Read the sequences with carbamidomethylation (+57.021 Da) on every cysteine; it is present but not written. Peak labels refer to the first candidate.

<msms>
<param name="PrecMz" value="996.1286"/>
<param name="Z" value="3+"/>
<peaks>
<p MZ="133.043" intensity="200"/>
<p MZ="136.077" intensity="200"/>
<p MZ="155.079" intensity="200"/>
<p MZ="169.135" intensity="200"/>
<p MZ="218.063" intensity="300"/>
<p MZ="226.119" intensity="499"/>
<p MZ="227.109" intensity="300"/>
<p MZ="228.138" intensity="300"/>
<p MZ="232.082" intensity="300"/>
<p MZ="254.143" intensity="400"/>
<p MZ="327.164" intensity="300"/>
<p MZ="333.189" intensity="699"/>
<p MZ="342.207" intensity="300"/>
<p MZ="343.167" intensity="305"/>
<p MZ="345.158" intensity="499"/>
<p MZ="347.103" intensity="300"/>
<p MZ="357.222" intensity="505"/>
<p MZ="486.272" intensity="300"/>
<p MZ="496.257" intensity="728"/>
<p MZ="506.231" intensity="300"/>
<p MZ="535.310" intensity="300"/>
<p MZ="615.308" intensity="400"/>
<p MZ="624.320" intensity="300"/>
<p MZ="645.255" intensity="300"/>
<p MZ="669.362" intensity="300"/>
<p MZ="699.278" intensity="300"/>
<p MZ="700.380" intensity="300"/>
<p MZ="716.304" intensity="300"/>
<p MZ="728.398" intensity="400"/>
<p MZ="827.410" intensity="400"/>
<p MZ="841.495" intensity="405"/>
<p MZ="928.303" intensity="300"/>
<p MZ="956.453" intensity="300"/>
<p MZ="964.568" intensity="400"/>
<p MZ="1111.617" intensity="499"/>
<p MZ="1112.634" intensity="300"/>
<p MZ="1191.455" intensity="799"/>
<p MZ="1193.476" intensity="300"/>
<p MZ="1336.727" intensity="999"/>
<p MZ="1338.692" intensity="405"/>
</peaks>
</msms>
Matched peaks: 333.189 y_2 +WK; 496.257 y_3 +Y; 964.568 y_7; 1111.617 y_8 +F; 1336.727 y_10 +PQ; 345.158 b_3 +ACI; 645.255 b_6 +ENG; 716.304 b_7 +A; 1191.455 b_11; 699.278 b_7-NH3; 347.103 int. CGE; 486.272 int. PQFL; 615.308 int. PQFLE; 728.398 int. PQFLEL; 133.043 immonium C(cam); 136.077 immonium Y
Top hit: ACIENGASCIDICGEPQFLELIYWK
Certainty: high
Precursor error: -2.4 ppm; Order not fixed by the main ion series: A1-I3, E4-G6, S8-D11, I12-E15, P16-Q17, L19-I22, W24-K25

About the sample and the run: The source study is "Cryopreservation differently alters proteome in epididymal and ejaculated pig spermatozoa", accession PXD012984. organism=Sus scrofa domesticus. The sample: material: spermatozoa. Digestion of the proteins employed trypsin. Spectra were acquired on TripleTOF 5600.